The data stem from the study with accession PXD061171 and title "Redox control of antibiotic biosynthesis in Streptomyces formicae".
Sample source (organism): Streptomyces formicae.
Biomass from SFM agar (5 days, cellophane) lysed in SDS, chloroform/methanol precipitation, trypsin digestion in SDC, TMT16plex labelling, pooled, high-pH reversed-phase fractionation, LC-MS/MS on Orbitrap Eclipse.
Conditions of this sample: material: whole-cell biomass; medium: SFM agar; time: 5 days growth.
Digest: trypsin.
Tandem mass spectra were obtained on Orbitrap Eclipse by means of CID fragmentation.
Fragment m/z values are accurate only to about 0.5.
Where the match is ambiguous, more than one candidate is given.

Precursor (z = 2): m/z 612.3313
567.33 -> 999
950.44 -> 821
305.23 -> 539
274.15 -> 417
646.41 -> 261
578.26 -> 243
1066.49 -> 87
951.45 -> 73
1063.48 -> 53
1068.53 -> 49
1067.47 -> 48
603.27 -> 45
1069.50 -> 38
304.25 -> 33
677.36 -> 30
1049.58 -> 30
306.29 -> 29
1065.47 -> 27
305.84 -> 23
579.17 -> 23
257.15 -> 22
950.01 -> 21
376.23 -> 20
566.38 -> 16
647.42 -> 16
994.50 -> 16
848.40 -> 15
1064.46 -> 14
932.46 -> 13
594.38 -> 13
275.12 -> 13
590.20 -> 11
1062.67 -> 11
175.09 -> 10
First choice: [TMTpro]-ASDVGTDVR
Confidence: high, 99%
PTMs: a TMTpro tag on the N-terminus; Molecular formula: C44[13C]7H87N13[15N]2O19; Precursor error: +0.2 ppm; Matched intensity: 50%; Backbone bonds with an ion: 5 of 8; Protein match: Aspartate--tRNA ligase (aspS, A0A291QBJ1); Position in protein: 14-22; Species: Streptomyces formicae; Observed mass: 1222.648 Da; Stretches of unproven order: S2-D3, G5-D7
Assigned peaks:
567.33 -> 999 "?"
950.44 -> 821 "b7"
305.23 -> 539 "?"
274.15 -> 417 "y2"
646.41 -> 261 "y6"
578.26 -> 243 "b3"
1066.49 -> 87 "?"
951.45 -> 73 "b7 isotope"
1063.48 -> 53 "?"
1068.53 -> 49 "?"
1067.47 -> 48 "?"
603.27 -> 45 "precursor-H2O 2+"
1069.50 -> 38 "?"
304.25 -> 33 "?"
677.36 -> 30 "b4"
1049.58 -> 30 "b8"
306.29 -> 29 "?"
1065.47 -> 27 "?"
305.84 -> 23 "?"
579.17 -> 23 "b3 isotope"
257.15 -> 22 "y2-NH3"
950.01 -> 21 "?"
376.23 -> 20 "b1"
566.38 -> 16 "?"
647.42 -> 16 "y6 isotope"
994.50 -> 16 "?"
848.40 -> 15 "?"
1064.46 -> 14 "?"
932.46 -> 13 "b7-H2O"
594.38 -> 13 "?"
275.12 -> 13 "?"
590.20 -> 11 "?"
1062.67 -> 11 "?"
175.09 -> 10 "y1"